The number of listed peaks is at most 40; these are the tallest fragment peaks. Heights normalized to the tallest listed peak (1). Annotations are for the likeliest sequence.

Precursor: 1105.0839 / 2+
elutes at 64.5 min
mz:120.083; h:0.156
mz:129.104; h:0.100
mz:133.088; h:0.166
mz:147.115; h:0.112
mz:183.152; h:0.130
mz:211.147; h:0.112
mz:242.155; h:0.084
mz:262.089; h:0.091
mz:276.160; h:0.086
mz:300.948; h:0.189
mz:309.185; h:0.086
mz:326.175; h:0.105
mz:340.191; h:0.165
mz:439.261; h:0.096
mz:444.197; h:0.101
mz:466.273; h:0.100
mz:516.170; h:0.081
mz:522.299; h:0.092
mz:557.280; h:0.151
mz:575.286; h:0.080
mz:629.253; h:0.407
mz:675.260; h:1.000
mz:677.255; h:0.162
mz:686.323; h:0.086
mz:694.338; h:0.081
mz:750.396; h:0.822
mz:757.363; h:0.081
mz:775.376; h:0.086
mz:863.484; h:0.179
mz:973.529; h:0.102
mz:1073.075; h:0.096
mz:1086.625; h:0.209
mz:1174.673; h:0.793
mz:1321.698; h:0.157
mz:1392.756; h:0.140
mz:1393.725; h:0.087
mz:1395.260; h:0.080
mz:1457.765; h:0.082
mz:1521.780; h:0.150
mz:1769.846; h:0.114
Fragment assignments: y1 = 147.115, y2 = 276.160, y4 = 522.299, y6 = 750.396, y7 = 863.484, y10 = 1174.673, y11 = 1321.698, y12 = 1392.756, y13 = 1521.780, b5 = 575.286, y1-H2O = 129.104, b5-H2O = 557.280, immonium F = 120.083
Suggested sequence: ISITC(cam)IEAM(ox)PTLLPMFVEK
Confidence in the match: 99%
Precursor mass error: +13.0 ppm; Share of listed intensity explained: 42%; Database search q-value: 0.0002

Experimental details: Recorded for this sample: material: bacterial cells; medium: meat simulation medium; time: exponential growth phase. Digestion was done with trypsin. The instrument was Q Exactive HF-X, and the fragmentation method was HCD.